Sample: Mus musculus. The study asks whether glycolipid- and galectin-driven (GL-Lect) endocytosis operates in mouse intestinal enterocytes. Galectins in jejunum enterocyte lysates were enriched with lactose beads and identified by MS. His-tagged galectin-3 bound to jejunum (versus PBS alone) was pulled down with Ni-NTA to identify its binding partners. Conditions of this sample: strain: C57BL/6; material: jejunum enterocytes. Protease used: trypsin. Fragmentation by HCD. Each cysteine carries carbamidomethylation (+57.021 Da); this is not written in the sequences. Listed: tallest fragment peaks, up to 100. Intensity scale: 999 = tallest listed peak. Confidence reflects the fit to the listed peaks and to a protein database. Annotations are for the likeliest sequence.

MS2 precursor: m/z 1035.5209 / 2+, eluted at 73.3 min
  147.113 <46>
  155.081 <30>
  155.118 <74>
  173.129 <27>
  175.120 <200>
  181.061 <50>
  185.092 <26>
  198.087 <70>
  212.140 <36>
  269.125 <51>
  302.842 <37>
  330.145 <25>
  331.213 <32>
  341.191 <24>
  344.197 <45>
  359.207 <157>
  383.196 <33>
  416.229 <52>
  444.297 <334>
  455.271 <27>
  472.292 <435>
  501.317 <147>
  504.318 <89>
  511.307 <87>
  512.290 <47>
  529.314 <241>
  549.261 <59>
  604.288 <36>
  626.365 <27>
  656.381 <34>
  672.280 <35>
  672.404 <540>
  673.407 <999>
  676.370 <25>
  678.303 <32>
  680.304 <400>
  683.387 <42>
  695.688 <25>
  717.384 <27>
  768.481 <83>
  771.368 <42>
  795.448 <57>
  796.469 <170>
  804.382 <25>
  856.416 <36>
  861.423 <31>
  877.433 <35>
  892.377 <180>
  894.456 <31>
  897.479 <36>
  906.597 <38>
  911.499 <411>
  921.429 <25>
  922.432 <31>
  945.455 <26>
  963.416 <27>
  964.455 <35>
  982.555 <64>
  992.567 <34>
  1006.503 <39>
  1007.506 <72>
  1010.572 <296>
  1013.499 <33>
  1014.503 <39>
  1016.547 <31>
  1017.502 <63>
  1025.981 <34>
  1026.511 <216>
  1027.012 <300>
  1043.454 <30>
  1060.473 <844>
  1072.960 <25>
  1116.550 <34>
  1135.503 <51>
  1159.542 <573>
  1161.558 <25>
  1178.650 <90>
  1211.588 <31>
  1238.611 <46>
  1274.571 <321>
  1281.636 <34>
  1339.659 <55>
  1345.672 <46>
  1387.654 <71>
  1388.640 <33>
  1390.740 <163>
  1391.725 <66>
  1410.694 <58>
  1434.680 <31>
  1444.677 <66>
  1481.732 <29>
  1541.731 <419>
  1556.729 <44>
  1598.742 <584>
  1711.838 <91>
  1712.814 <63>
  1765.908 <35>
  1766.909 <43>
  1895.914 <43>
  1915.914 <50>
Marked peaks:
y(1) +R: 175.120
y(5): 549.261
y(6) +M: 680.304
y(8) +PD: 892.377
y(9) +A: 963.416
y(10) +P: 1060.473
y(11) +V: 1159.542
y(12) +D: 1274.571
y(13) +I: 1387.654
y(14) +G: 1444.677
y(15) +P: 1541.731
y(15)^2: 771.368
y(16) +G: 1598.742
y(17) +I: 1711.838
y(17)^2: 856.416
y(19) +GF: 1915.914
b(1) +[+26.0157]-K: 155.118
b(2) +G: 212.140
b(3) +F: 359.207
b(4) +I: 472.292
b(5) +G: 529.314
b(6) +P: 626.365
b(7) +G: 683.387
b(8) +I: 796.469
b(9) +D: 911.499
b(10) +V: 1010.572
b(12) +PA: 1178.650
b(14) +PD: 1390.740
b(19): 1895.914
y(10)-17: 1043.454
y(18)-17^2: 921.429
b(3)-18: 341.191
b(4)-17: 455.271
b(5)-18: 511.307
b(5)-17: 512.290
b(10)-18: 992.567
a(3): 331.213
a(4): 444.297
a(5): 501.317
a(8): 768.481
parent-18^2: 1026.511
parent-17^2: 1027.012
internal GP: 155.081
internal PGID: 383.196
Top hit: [+26.0157]-KGFIGPGIDVPAPDMSTGER, very likely
Mods: an acetaldehyde adduct on the N-terminus
Error: +1.0 ppm
Intensity explained: 67%
From protein: Glutamate dehydrogenase 1, mitochondrial (Glud1, P26443)
Order not fixed by the main ion series: P13-D14, S16-E19